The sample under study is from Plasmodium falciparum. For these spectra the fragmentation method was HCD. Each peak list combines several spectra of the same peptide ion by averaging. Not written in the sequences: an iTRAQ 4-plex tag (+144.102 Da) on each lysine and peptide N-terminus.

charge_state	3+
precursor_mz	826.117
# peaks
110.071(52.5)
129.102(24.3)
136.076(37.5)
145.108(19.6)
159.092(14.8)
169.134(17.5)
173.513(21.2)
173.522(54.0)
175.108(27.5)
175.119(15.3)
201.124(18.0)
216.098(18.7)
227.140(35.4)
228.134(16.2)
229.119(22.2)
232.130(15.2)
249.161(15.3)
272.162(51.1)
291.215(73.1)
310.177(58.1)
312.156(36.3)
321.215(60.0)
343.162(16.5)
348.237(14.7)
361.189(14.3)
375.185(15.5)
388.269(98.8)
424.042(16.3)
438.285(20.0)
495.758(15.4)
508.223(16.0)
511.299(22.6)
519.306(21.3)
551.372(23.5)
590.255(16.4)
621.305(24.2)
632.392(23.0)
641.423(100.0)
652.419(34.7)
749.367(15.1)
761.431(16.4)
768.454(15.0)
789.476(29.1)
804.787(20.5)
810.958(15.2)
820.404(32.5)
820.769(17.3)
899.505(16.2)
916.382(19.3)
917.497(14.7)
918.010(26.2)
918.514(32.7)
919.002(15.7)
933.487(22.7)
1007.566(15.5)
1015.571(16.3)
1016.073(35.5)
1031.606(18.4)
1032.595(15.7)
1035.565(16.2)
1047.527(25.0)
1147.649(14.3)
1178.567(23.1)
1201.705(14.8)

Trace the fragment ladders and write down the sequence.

In neutral form, the 3+ precursor at m/z 826.117 has a mass of 2475.329 Da.

Reading from the C-terminal end, the y series starts at water plus a proton (19.018):
y1 291.215: +272.197 = K(+144.10)
y2 438.285: +147.070 = F
y3 551.372: +113.087 = L/I
y4 652.419: +101.047 = T
y5 789.476: +137.057 = H
y6 918.514: +129.038 = E
y7 1031.606: +113.092 = L/I
y9 1201.705: +170.099 = possibly A + V, or G + L/I
Interval from the last y ion to the full peptide (MH+): 1274.63 = a gap, left open

b ions in order from the N-terminus, measured from a proton (1.007):
b2 361.189: +360.182 = possibly C + L/I, or D + T, or E + S, after taking off the terminal +144.10
b3 508.223: +147.034 = M(+15.99)
b4 621.305: +113.082 = L/I
b5 749.367: +128.062 = Q
b6 820.404: +71.037 = A
b7 933.487: +113.083 = L/I
b? 1047.527: +114.040 = possibly N, or G + G

Between the cleavages of b 1047.527 and y 1201.705, by the precursor mass: 228.11 = possibly D + L/I, or E + V, or M + P

These steps get as far as <gap 360.182>M(ox)LQAL<gap 114.040><gap 228.11><gap 170.099>LEHTLFK, leaving the gaps open. Mass does not tell L from I, so L stands for either.

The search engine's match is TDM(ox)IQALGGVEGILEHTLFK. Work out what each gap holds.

The gap of 360.182 is (itraq4)-TD, calculated 360.177.
The gap of 114.040 is GG, calculated 114.043.
The gap of 228.11 is VE, calculated 228.111.
The gap of 170.099 is GI, calculated 170.106.
Whole peptide: calculated 2475.329 Da, measured 2475.329.

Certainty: 0.99
Interpreted peaks:
  291.215 y1
  110.071 Imm-H
  652.419 y4
  918.514 y6
  820.404 b6
  789.476 y5
  1047.527 b9
  621.305 b4
  551.372 y3
  933.487 b7
  804.787 prec-CH4SO^3
  438.285 y2
  145.108 cleaved tag
  1031.606 y7
  343.162 internal-GGVE
  228.134 internal-LGG
  508.223 b3
  1032.595 y7 M+1
  749.367 b5
  1201.705 y9
  361.189 b2